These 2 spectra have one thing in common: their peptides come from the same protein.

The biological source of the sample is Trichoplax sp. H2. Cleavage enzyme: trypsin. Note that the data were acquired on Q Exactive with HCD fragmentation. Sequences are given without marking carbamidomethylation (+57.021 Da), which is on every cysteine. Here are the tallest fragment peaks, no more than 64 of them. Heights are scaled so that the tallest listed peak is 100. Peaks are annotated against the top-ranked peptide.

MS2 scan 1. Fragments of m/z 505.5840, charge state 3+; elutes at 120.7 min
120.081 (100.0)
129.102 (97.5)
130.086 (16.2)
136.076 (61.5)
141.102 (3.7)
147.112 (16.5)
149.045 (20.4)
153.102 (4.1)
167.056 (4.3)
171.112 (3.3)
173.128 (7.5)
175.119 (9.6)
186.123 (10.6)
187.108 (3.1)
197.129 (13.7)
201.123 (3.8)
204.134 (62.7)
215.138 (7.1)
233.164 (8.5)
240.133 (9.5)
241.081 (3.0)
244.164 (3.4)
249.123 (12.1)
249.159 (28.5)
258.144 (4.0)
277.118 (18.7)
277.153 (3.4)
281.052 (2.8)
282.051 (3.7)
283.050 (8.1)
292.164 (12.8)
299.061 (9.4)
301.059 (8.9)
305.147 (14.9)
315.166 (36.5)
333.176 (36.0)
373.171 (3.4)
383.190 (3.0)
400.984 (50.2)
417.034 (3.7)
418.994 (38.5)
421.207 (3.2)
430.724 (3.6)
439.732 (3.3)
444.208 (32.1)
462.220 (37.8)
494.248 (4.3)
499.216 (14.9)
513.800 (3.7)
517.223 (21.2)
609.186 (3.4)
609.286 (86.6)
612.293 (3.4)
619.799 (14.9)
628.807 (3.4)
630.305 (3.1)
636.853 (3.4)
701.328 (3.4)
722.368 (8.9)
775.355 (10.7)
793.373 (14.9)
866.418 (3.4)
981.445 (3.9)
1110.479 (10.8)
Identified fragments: immonium F 120.081, y1-H2O+ 129.102, y1-NH3+ 130.086, immonium Y 136.076, y1+ 147.112, int. SL-CO 173.128, y2-H2O+ 186.123, y2-NH3+ 187.108, int. SL 201.123, y2+ 204.134, int. KE-H2O 240.133, int. FE-CO 249.123, a2+ 249.159, int. KE 258.144, int. FE 277.118, b2+ 277.153, int. YK 292.164, y5++ 305.147, y3-H2O+ 315.166, y3+ 333.176, int. KED 373.171, int. YKE 421.207, y4-H2O+ 444.208, y4+ 462.220, y5+ 609.286, y11++ 619.799, y12++ 701.328, y6+ 722.368, b7-H2O+ 775.355, b7+ 793.373, y8+ 866.418, y9+ 981.445, y10+ 1110.479
Candidate peptides:
1) LYKEDGSLFEEGK: 99%

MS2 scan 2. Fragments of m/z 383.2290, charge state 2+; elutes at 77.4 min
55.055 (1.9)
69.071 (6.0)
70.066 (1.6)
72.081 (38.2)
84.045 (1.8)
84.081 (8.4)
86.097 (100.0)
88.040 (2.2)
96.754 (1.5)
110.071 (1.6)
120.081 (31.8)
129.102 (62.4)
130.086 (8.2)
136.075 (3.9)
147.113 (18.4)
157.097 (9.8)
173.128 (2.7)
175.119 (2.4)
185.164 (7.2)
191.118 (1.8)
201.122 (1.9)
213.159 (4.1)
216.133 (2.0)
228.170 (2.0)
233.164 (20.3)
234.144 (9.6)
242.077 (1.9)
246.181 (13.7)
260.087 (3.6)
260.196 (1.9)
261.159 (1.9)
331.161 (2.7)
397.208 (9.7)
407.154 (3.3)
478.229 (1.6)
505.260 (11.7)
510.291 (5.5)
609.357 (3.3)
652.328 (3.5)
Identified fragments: immonium V 72.081, immonium K-NH3 84.081, immonium L/I 86.097, a2+ 129.102, y1-NH3+ 130.086, immonium Y 136.075, y1+ 147.113, b2+ 157.097, int. VL-CO 185.164, int. VL 213.159, y2-H2O+ 216.133, a3+ 228.170, y2+ 234.144, y3+ 397.208, y4+ 510.291, y5+ 609.357
Candidate peptides:
1) GVVLYSK: 98%

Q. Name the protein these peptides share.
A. SnoaL-like domain-containing protein (TRIADDRAFT_63888, B3RW03, Trichoplax adhaerens).

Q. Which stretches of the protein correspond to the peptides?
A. LYKEDGSLFEEGK (88-100), GVVLYSK (101-107).

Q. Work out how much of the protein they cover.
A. They cover 20 of 125 residues (16%).